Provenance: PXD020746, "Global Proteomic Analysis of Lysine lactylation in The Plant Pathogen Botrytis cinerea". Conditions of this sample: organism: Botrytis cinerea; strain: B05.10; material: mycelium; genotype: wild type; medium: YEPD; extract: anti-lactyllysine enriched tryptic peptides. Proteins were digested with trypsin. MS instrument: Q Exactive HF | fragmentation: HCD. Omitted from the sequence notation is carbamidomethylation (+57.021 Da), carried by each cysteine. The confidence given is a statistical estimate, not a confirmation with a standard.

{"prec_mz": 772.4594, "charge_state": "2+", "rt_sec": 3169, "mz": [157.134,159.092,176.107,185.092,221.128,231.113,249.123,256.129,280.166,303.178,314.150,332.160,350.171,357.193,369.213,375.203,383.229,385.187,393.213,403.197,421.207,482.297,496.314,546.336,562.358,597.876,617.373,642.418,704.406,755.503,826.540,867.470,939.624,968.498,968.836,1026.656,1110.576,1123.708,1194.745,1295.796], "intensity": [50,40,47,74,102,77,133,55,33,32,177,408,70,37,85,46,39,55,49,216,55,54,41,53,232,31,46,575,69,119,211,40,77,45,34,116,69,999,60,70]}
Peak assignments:
  185.092 internal-PS
  221.128 a(2)
  231.113 b(2)-H2O
  249.123 b(2)
  256.129 internal-APS
  332.160 b(3)-H2O
  350.171 b(3)
  369.213 internal-APSL
  383.229 internal-PK[hydroxyisobutyryl]A
  393.213 a(4)
  403.197 b(4)-H2O
  421.207 b(4)
  482.297 internal-PSLAI
  496.314 internal-AIPK[hydroxyisobutyryl]
  562.358 y(10)(2+)
  597.876 y(11)(2+)
  642.418 y(5)
  755.503 y(6)
  826.540 y(7)
  939.624 y(8)
  1026.656 y(9)
  1123.708 y(10)
  1194.745 y(11)
  1295.796 y(12)
Rank 1: FTTAPSLAIPK[hydroxyisobutyryl]ALK
Certainty: 0.65
Other possibilities: FTTAPSLAIPKALK[hydroxyisobutyryl] (confidence 0.20)